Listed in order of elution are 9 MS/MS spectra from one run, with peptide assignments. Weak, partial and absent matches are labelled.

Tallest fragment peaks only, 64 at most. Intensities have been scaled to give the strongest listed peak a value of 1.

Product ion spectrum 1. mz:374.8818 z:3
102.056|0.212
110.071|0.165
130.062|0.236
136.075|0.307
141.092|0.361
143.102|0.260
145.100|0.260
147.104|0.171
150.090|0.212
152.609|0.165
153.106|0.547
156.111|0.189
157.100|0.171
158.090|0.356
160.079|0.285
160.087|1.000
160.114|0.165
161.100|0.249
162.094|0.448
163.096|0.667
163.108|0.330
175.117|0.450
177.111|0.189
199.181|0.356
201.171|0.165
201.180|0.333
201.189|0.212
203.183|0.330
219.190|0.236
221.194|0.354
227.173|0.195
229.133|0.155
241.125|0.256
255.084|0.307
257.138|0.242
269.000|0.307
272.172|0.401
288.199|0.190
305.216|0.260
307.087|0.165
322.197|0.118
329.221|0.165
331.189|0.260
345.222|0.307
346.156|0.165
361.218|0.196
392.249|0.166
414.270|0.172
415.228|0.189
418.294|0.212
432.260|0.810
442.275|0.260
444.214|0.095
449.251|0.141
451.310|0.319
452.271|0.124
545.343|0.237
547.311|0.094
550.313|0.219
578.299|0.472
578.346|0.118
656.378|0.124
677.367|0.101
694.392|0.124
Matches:
#1 [+304.2054]-SGELSGLR, probability 80%
Fragment assignments:
imm E 102.06
y1-NH3 158.09
y1 175.12
y2 288.20
y3 345.22
b1 392.25
y4-NH3 415.23
y4 432.26
y5 545.34
a3 550.31
b3 578.30
y6-H2O 656.38

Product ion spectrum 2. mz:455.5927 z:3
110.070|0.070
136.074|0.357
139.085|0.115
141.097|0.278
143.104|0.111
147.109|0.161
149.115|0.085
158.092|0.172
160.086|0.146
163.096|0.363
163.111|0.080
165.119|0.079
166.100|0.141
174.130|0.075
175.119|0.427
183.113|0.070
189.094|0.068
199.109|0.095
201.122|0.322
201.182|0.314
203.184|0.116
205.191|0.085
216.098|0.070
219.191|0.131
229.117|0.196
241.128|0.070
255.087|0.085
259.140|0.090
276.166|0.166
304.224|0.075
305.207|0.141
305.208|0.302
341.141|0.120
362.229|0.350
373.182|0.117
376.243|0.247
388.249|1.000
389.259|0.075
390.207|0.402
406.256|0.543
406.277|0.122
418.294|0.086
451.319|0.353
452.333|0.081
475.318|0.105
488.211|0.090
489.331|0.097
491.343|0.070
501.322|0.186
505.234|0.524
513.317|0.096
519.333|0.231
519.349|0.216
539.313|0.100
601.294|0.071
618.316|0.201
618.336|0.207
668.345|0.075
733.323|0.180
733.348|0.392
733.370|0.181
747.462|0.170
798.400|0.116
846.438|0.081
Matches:
#1 [+304.2054]-TLLDIDNTR, probability 99%
Fragment assignments:
y1-NH3 158.09
y1 175.12
y2-NH3 259.14
y2 276.17
y3-NH3 373.18
y3 390.21
b1 406.26
y4-NH3 488.21
a2 491.34
y4 505.23
b2 519.35
y5-NH3 601.29
y5 618.32
y6 733.35
b4 747.46
y7 846.44

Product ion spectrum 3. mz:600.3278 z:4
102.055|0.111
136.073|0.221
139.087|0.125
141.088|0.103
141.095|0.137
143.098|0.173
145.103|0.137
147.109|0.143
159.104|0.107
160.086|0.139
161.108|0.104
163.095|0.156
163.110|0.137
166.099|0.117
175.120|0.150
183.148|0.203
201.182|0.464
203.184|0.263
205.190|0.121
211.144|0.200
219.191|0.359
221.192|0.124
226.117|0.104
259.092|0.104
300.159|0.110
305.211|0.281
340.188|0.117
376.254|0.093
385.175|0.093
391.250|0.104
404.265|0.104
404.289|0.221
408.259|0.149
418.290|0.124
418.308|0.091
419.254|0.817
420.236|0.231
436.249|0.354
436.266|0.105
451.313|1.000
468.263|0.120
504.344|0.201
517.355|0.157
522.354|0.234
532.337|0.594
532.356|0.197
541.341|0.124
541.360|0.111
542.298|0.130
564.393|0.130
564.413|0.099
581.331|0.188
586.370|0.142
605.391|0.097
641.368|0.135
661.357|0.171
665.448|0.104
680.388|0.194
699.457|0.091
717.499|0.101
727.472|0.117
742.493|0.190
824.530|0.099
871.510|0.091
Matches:
#1 [+304.2054]-NLPLEATGLEDEM[+15.9949]TLK[+304.2054], probability 90%
Fragment assignments:
imm E 102.06
cleaved tag 305.21
a1 391.25
b1 419.25
y1 451.31
a2 504.34
b2 532.34
y2 564.39
y3 665.45
b5 871.51

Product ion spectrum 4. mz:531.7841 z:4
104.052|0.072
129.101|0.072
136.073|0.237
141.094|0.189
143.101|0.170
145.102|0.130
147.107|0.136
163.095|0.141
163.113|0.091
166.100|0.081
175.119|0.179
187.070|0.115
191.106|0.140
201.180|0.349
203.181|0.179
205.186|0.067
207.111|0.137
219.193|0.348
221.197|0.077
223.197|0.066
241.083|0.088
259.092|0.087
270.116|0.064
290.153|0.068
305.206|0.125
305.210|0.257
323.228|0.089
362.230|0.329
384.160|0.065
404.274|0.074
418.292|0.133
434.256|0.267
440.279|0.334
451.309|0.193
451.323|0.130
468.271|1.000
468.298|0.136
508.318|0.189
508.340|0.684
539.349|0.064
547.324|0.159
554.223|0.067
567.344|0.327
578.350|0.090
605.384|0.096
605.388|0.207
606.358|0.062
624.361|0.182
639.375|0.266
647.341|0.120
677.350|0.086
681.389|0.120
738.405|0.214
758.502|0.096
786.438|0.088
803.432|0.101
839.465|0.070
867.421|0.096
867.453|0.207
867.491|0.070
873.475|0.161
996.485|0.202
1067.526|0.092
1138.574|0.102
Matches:
#1 [+304.2054]-YVGGGEEAAISFMGK[+304.2054], probability 99%
Fragment assignments:
imm M 104.05
imm Y 136.07
internal GE 187.07
internal EE-H2O 241.08
internal EE 259.09
cleaved tag 305.21
a1 440.28
y1 451.32
b1 468.27
y2 508.34
a2 539.35
b2 567.34
b3-H2O 606.36
b3 624.36
y3 639.38
b4 681.39
b5 738.41
y4 786.44
b6 867.45
y5 873.48
b7 996.49
b8 1067.53
b9 1138.57

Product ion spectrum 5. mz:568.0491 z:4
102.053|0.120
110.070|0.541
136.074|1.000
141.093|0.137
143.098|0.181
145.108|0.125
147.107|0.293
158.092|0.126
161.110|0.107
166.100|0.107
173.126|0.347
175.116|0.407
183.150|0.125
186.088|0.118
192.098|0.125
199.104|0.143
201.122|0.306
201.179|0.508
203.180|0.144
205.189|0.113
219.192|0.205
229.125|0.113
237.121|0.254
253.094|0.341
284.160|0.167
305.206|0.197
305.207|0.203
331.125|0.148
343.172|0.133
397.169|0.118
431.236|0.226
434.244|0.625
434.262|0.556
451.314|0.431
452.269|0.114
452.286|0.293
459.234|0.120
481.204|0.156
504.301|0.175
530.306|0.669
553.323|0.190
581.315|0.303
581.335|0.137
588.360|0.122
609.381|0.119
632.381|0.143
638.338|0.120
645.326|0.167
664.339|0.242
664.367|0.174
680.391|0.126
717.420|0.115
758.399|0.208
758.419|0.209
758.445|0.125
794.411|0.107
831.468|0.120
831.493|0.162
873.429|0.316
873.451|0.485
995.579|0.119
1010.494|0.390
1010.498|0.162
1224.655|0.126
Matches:
#1 [+304.2054]-EFTYTVTLHDLDVANAR, probability 99%
Fragment assignments:
imm H 110.07
imm Y 136.07
y1-NH3 158.09
y1 175.12
y2-NH3 229.13
y3-NH3 343.17
y4 431.24
b1 434.26
internal HDLD 481.20
y5 530.31
a2 553.32
b2 581.32
y6 645.33
b3-H2O 664.37
y7 758.42
y14++ 794.41
y8 873.45
y9 1010.50
y11 1224.66

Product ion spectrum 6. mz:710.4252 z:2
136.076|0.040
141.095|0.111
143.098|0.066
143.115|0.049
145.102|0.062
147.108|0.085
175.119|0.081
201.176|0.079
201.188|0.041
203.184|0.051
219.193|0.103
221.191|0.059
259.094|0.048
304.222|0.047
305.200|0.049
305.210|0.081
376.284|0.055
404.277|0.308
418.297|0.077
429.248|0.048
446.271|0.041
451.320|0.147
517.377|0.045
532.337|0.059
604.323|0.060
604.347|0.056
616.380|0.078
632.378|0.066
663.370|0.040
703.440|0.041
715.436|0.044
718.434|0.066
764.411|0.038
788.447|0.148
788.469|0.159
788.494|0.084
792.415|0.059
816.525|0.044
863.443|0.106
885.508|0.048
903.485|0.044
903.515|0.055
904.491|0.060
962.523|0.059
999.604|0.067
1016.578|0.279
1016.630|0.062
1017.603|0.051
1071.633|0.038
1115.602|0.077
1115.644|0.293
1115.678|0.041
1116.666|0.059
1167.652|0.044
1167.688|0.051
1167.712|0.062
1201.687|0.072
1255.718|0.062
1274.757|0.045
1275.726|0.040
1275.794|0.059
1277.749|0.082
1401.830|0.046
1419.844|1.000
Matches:
#1 [+304.2054]-VLDALSATGIR, probability 99%
Fragment assignments:
y1 175.12
a1 376.28
b1 404.28
y4-NH3 429.25
y4 446.27
y6 604.35
b4 703.44
y8 788.47
b5 816.53
y9 903.49
y10 1016.58
p 1419.84

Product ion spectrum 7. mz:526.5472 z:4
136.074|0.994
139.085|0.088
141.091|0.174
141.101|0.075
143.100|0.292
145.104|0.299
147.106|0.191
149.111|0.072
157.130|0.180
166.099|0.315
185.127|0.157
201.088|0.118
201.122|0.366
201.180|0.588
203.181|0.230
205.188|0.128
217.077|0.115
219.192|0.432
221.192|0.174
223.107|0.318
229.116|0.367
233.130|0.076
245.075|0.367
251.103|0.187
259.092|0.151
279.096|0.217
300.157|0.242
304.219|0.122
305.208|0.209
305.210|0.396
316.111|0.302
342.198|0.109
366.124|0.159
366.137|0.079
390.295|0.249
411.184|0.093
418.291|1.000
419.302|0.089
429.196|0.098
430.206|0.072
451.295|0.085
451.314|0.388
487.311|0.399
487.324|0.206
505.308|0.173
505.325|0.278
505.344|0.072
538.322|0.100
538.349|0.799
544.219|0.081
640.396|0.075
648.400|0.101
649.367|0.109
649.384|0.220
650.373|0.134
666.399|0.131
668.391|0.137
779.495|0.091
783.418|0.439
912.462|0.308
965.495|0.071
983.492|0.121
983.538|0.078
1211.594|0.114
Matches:
#1 [+304.2054]-ISYDEAIDILQSK[+304.2054], probability 99%
Fragment assignments:
imm Y 136.07
internal AI 185.13
internal ID-CO 201.12
internal ID 229.12
internal DE 245.08
internal YD 279.10
cleaved tag 305.21
internal DEA 316.11
internal IDI 342.20
internal SYD 366.12
a1 390.30
b1 418.29
internal DEAI 429.20
y1 451.31
b2-H2O 487.32
b2 505.33
y2 538.35
a3 640.40
y3-H2O 648.40
y3-NH3 649.38
b3-H2O 650.37
y3 666.40
b3 668.39
y4 779.50
b4 783.42
b5 912.46
b6-H2O 965.50
b6 983.49
b8 1211.59

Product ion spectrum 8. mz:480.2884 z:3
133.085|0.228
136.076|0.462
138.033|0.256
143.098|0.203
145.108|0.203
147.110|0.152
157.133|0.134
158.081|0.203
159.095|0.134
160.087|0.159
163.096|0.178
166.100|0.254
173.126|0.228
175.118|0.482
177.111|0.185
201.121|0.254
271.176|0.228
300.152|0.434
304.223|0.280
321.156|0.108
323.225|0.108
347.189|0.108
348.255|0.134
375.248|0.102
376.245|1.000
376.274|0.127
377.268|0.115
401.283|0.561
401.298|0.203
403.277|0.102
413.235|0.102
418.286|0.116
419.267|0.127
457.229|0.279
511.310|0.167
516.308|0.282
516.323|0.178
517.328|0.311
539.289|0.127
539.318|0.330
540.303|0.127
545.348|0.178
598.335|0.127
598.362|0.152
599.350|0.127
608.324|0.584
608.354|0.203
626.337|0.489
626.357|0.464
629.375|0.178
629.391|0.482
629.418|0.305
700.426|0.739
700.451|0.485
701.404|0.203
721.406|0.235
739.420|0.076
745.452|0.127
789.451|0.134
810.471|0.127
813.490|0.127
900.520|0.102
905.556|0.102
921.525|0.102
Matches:
#1 [+304.2054]-AYSIALDLIR, probability 99%
Fragment assignments:
imm Y 136.08
internal SI-CO 173.13
y1 175.12
internal SI 201.12
y2-NH3 271.18
internal ALD 300.15
a1 348.26
b1 376.25
y3 401.28
internal IALD 413.24
a2 511.31
y4 516.31
b3-H2O 608.32
b3 626.34
y5 629.39
y6 700.43
b4-H2O 721.41
b4 739.42

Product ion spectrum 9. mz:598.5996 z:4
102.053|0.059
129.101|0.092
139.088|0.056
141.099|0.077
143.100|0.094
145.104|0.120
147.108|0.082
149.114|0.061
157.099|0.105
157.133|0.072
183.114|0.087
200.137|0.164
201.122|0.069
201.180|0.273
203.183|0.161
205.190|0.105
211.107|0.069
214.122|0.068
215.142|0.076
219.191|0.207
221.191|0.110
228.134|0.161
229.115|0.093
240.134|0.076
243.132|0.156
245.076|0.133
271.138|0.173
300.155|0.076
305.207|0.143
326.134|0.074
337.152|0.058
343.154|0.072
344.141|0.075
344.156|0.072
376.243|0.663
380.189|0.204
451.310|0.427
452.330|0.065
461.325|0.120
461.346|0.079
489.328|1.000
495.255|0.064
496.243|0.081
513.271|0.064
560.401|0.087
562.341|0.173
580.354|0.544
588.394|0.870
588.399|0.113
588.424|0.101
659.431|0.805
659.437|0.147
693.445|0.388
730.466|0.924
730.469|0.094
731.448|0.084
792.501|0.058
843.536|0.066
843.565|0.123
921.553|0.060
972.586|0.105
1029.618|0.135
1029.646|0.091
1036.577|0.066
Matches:
#1 [+304.2054]-ALVAALEGVNIDEVIEK[+304.2054], probability 99%
Fragment assignments:
imm E 102.05
internal GVN 271.14
internal LEG 300.16
internal DEV-H2O 326.13
internal DEV 344.14
b1 376.24
y1 451.31
a2 461.35
b2 489.33
a3 560.40
y2-H2O 562.34
y2 580.35
b3 588.40
b4 659.44
y3 693.45
b5 730.47
y4 792.50
b6 843.57
y5 921.55
b7 972.59
b8 1029.62
y6 1036.58

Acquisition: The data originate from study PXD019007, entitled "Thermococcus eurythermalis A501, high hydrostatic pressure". Sample species: Thermococcus eurythermalis. The proteins had been digested by trypsin. Measurements were performed with TripleTOF 5600 as the instrument.